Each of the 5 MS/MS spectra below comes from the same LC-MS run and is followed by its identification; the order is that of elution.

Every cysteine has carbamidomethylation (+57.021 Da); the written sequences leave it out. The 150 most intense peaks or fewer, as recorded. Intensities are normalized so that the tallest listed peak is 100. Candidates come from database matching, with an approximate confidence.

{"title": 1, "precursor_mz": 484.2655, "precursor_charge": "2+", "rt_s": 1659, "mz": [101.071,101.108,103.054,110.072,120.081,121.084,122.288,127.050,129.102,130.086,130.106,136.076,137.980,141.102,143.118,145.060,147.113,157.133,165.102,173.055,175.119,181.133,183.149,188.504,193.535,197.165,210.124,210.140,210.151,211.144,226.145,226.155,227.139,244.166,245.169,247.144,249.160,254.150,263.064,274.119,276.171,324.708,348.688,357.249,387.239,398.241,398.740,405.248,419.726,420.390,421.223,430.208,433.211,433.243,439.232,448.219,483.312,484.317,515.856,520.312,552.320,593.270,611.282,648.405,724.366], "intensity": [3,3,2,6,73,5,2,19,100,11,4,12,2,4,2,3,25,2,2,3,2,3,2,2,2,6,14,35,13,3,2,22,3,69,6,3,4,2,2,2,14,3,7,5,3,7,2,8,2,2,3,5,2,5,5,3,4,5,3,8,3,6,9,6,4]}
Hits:
  GDFKYLPK (0.99)
Modified residues: none
Observed mass: 966.516 Da
Order taken from the database: G1-D2
Identified fragments: y1 (147.113) | y2 (244.166) | y3 (357.249) | y4 (520.312) | y5 (648.405) | y5^2 (324.708) | y6^2 (398.241) | b2 (173.055) | b4 (448.219) | b5 (611.282) | b6 (724.366) | y1-H2O (129.102) | y1-NH3 (130.086) | y2-H2O (226.155) | y2-NH3 (227.139) | b4-H2O (430.208) | b5-H2O (593.270) | a2 (145.060) | internal LP-CO (183.149) | internal LP (211.144) | internal FK (276.171) | internal KYL (405.248) | internal FKY (439.232) | internal FKYL (552.320) | immonium K (101.108) | immonium F (120.081) | immonium Y (136.076) | immonium F+i (121.084) | y1-H2O+i (130.106) | y2+i (245.169) | y6^2+i (398.740)

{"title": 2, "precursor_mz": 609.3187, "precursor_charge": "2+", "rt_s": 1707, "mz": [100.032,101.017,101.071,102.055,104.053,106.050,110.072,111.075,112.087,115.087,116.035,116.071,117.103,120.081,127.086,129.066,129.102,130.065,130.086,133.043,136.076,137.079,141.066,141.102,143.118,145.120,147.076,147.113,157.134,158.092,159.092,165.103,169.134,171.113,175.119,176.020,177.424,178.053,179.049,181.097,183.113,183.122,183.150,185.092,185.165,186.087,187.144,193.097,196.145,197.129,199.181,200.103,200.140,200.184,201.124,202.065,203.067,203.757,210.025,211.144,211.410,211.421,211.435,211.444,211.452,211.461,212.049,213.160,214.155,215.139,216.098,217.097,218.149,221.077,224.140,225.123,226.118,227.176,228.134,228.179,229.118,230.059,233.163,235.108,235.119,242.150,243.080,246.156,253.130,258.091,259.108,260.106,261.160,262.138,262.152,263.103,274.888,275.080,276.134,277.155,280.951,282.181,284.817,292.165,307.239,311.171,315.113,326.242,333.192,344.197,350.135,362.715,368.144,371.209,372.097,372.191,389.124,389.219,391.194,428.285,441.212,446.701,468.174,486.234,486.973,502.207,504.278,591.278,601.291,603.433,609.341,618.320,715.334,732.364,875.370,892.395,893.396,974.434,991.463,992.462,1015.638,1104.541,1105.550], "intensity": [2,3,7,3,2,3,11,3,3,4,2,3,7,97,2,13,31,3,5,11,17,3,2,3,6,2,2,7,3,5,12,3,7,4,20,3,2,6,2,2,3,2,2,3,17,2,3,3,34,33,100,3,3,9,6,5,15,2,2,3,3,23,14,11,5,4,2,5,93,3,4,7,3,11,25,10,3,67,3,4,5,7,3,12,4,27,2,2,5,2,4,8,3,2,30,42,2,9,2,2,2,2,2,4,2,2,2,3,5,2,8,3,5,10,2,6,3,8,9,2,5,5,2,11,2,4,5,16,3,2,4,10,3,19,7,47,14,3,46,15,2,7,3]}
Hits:
  ILVCNNLESR (0.99)
Modified residues: only the fixed ones
Observed mass: 1216.623 Da
Order taken from the database: none
Identified fragments: y1 (175.119) | y2 (262.152) | y3 (391.194) | y4 (504.278) | y5 (618.320) | y6 (732.364) | y7 (892.395) | y7^2 (446.701) | y8 (991.463) | y9 (1104.541) | b2 (227.176) | b3 (326.242) | y1-NH3 (158.092) | y5-NH3 (601.291) | y6-NH3 (715.334) | y7-NH3 (875.370) | y8-NH3 (974.434) | a2 (199.181) | internal CNN (389.124) | internal CNNL (502.207) | immonium E (102.055) | immonium R-NH3 (112.087) | immonium C(cam) (133.043) | a2+i (200.184) | b2+i (228.179) | y7+i (893.396) | y8+i (992.462) | y9+i (1105.550)

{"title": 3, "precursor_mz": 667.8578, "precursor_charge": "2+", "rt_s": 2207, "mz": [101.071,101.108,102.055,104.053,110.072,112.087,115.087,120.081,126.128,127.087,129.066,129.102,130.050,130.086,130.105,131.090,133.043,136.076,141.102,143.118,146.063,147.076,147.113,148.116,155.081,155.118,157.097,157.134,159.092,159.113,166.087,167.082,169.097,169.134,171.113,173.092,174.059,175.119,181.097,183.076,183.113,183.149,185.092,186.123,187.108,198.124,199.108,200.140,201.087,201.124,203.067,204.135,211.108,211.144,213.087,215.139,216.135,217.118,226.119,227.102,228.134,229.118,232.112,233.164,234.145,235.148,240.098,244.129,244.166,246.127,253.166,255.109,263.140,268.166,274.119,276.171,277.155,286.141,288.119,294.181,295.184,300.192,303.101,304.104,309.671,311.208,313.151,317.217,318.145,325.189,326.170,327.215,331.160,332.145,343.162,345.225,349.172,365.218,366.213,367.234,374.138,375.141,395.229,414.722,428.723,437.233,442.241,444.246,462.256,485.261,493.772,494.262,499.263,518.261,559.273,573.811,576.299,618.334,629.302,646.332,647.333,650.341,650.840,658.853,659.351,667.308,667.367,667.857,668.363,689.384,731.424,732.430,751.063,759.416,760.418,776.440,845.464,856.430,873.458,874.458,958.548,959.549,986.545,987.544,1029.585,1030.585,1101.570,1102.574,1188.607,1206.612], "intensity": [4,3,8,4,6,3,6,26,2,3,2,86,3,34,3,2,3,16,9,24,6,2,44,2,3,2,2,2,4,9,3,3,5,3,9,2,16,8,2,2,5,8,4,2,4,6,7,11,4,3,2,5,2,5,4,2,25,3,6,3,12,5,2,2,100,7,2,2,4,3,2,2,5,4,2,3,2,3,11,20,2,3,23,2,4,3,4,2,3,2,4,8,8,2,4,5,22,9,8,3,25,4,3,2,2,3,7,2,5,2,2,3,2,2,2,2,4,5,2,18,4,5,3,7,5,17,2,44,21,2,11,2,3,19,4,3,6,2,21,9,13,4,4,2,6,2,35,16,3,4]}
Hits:
  GIRDGFLNLDSK (0.99)
Modified residues: none
Observed mass: 1333.701 Da
Order taken from the database: G1-I2
Identified fragments: y1 (147.113) | y2 (234.145) | y3 (349.172) | y4 (462.256) | y5 (576.299) | y6 (689.384) | b2 (171.113) | b3 (327.215) | b4 (442.241) | b5 (499.263) | b6 (646.332) | b7 (759.416) | b8 (873.458) | b8^2 (437.233) | b9 (986.545) | b9^2 (493.772) | b10 (1101.570) | b11 (1188.607) | y1-H2O (129.102) | y1-NH3 (130.086) | y2-H2O (216.135) | y2-NH3 (217.118) | y3-H2O (331.160) | y3-NH3 (332.145) | y4-H2O (444.246) | y5-NH3 (559.273) | b6-NH3 (629.302) | b8-NH3 (856.430) | b8-NH3^2 (428.723) | b9-NH3^2 (485.261) | a2 (143.118) | a6 (618.334) | a7 (731.424) | a8 (845.464) | a9 (958.548) | p-H2O^2 (658.853) | p^2 (667.857) | internal LN-CO (200.140) | internal LD-CO (201.124) | internal DS (203.067) | internal LN (228.134) | internal LD (229.118) | internal NLD (343.162) | immonium K (101.108) | immonium R-NH3 (112.087) | immonium F (120.081) | y1-H2O+i (130.105) | y1-NH3+i (131.090) | y1+i (148.116) | y2+i (235.148) | b6+i (647.333) | p-H2O^2+i (659.351) | p^2+i (668.363) | a7+i (732.430) | b7+i (760.418) | b8+i (874.458) | a9+i (959.549) | b9+i (987.544) | b10+i (1102.574)

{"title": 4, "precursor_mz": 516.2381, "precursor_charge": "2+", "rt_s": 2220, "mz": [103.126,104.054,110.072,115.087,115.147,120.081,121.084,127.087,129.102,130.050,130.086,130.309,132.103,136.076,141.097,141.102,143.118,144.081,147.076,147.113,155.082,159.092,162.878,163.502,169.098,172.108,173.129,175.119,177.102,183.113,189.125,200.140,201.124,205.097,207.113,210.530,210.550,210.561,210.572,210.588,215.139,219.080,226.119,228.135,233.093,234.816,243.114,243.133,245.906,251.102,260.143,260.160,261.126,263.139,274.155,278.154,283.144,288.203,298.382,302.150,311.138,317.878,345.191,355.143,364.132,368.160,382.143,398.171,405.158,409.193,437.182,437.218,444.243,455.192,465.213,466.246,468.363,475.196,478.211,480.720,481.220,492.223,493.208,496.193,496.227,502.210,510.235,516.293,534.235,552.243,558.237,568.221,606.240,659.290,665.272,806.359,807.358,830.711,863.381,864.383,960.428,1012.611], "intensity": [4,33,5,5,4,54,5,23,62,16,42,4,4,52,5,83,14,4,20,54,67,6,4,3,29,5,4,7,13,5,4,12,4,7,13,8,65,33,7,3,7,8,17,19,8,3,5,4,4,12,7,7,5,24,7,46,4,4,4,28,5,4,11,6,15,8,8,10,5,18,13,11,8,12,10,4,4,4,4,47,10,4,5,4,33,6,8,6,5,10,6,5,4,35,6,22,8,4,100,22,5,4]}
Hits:
  APGFYSMMK (0.99)
Modified residues: none
Observed mass: 1030.462 Da
Order taken from the database: none
Identified fragments: y1 (147.113) | y2 (278.154) | y3 (409.193) | y4 (496.227) | y5 (659.290) | y6 (806.359) | y7 (863.381) | y8 (960.428) | y8^2 (480.720) | b2 (169.098) | b3 (226.119) | y1-H2O (129.102) | y1-NH3 (130.086) | y2-H2O (260.143) | y2-NH3 (261.126) | y4-H2O (478.211) | a2 (141.102) | internal PG-CO (127.087) | internal PG (155.082) | internal GF-CO (177.102) | internal GF (205.097) | internal SM (219.080) | internal YS-H2O (233.093) | internal YS (251.102) | internal FY-CO (283.144) | internal PGF (302.150) | internal FY (311.138) | internal YSM-H2O (364.132) | internal GFY (368.160) | internal YSM (382.143) | internal FYS (398.171) | internal GFYS (455.192) | internal PGFY (465.213) | internal PGFYS (552.243) | immonium M (104.054) | immonium F (120.081) | immonium Y (136.076) | immonium F+i (121.084) | y8^2+i (481.220) | y6+i (807.358) | y7+i (864.383)

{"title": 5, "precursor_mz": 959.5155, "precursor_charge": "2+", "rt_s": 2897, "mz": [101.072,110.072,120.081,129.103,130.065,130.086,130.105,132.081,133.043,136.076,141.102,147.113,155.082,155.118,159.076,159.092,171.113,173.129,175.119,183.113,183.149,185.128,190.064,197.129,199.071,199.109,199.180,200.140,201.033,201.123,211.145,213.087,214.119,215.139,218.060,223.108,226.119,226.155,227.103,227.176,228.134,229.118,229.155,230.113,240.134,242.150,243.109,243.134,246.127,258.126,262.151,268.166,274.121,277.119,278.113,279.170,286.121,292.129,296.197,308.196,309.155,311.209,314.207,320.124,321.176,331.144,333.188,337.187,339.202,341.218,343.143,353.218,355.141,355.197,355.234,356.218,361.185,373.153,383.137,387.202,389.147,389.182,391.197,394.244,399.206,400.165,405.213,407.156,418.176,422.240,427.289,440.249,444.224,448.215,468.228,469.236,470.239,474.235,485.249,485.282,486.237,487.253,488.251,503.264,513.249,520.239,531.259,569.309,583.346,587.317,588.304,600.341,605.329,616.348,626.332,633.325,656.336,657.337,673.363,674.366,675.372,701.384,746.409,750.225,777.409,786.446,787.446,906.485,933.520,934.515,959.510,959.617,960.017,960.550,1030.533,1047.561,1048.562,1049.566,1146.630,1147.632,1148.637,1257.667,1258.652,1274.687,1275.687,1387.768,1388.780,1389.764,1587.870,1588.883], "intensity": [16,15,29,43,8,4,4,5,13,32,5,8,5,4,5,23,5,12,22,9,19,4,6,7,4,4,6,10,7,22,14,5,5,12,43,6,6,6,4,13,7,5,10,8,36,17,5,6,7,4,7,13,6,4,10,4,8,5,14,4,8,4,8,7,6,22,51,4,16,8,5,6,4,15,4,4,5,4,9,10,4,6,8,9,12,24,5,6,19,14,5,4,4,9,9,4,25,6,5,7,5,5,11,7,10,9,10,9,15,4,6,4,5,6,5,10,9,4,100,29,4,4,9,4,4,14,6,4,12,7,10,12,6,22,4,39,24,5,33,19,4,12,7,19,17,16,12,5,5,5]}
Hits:
  GCLSLLQVNFIPKDASR (0.99)
Modified residues: only the fixed ones
Observed mass: 1917.016 Da
Order taken from the database: G1-C2, P12-K13
Identified fragments: y1 (175.119) | y2 (262.151) | y3 (333.188) | y4 (448.215) | y6 (673.363) | y7 (786.446) | y8 (933.520) | y9 (1047.561) | y10 (1146.630) | y11 (1274.687) | y12 (1387.768) | b2 (218.060) | b3 (331.144) | b4 (418.176) | b5 (531.259) | y6-NH3 (656.336) | y9-NH3 (1030.533) | y11-NH3 (1257.667) | b4-H2O (400.165) | b5-H2O (513.249) | b6-H2O (626.332) | a2 (190.064) | a5 (503.264) | p^2 (959.510) | internal LSL-H2O (296.197) | internal LSL (314.207) | internal LQV (341.218) | internal LLQ (355.234) | internal VNF (361.185) | internal LSLL (427.289) | internal CLSL (474.235) | immonium Q (101.072) | immonium F (120.081) | immonium C(cam) (133.043) | y6-NH3+i (657.337) | y6+i (674.366) | y6+2i (675.372) | y7+i (787.446) | y8+i (934.515) | p^2+i (960.017) | y9+i (1048.562) | y9+2i (1049.566) | y10+i (1147.632) | y10+2i (1148.637) | y11+i (1275.687) | y12+i (1388.780)

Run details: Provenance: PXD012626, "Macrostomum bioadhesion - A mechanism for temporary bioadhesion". The sample derives from Macrostomum lignano. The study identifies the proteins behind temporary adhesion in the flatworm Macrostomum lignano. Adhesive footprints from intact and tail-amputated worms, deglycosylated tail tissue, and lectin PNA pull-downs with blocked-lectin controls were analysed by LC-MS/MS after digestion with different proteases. Protease used: trypsin. The spectra come from Q Exactive, and fragmentation was by HCD.